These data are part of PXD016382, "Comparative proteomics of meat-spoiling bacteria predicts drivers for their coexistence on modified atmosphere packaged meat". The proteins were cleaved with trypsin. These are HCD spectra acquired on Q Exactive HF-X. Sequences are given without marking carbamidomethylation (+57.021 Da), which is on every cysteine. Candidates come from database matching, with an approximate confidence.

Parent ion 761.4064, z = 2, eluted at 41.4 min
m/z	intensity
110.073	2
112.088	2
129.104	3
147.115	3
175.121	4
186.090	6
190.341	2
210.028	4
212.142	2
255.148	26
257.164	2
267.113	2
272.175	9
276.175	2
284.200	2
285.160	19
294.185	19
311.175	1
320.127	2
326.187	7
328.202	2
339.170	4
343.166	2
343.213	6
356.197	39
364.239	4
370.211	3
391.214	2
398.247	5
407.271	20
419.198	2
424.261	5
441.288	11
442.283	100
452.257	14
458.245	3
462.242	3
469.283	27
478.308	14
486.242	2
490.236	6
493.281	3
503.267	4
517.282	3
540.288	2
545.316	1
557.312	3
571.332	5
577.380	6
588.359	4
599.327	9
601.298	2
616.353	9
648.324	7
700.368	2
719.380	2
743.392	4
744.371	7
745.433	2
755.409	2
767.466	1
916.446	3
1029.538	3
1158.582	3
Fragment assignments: y1 (175.121), y5 (601.298), y6 (700.368), y8 (916.446), y9 (1029.538), y10 (1158.582), y11++ (648.324), b3 (364.239), b4 (493.281), y4-H2O (486.242), b5-H2O (588.359), b8-H2O++ (452.257), imm H (110.073), imm R-NH3 (112.088)
Leading candidate: LLHELTDVPEAER
Certainty: 90%
PTMs: none | Chemical formula: C66H108N18O23 | Monoisotopic mass: 1520.7835 Da | Mass error: +9.7 ppm | Backbone bonds with an ion: 7 of 12 | Source protein: Multifunctional fusion protein (rph, A0A7Z8G3C2) | Residues: 354-366 | Precursor neutral mass: 1520.798 Da